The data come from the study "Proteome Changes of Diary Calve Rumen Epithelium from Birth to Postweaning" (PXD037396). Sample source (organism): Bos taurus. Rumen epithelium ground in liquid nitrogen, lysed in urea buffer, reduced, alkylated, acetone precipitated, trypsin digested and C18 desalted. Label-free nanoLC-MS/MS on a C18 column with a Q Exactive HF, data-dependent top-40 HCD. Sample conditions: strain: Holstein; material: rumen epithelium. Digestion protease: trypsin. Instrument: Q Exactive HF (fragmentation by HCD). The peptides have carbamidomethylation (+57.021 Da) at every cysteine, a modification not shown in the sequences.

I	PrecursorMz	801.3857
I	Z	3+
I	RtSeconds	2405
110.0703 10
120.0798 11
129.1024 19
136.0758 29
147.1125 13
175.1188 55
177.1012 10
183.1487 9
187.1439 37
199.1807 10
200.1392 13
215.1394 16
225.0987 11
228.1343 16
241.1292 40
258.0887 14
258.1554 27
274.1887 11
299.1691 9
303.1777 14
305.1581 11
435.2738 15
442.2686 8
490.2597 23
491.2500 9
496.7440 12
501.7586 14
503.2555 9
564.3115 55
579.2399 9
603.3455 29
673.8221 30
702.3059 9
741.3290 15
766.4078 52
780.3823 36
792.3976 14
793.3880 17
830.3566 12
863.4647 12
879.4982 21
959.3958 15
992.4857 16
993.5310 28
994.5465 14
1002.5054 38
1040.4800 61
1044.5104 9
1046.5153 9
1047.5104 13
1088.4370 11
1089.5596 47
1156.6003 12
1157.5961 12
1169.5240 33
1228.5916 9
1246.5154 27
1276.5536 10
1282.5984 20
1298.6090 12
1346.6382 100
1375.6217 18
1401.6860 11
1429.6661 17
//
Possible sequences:
* SAEREEQEESAYNLYISEVR, fairly confident
Elemental formula: C101H156N28O40; Monoisotopic mass: 2401.1034 Da; Bond coverage: 12 of 19; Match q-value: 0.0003; Source protein: Dystonin (DST, A0AAA9SCC2); Organism: Bos taurus; Measured neutral mass: 2401.135 Da
What each peak is: 175.12 (y1+) | 766.41 (y6+) | 136.08 (imm. Y) | 603.35 (y5+) | 993.53 (y8+) | 1246.52 (b11+) | 490.26 (y4+) | 879.50 (y7+) | 959.40 (b8+) | 1157.60 (y9+ isotope) | 830.36 (b7+) | 1156.60 (y9+) | 274.19 (y2+) | 1088.44 (b9+) | 702.31 (b6+) | 579.24 (b10-H2O++)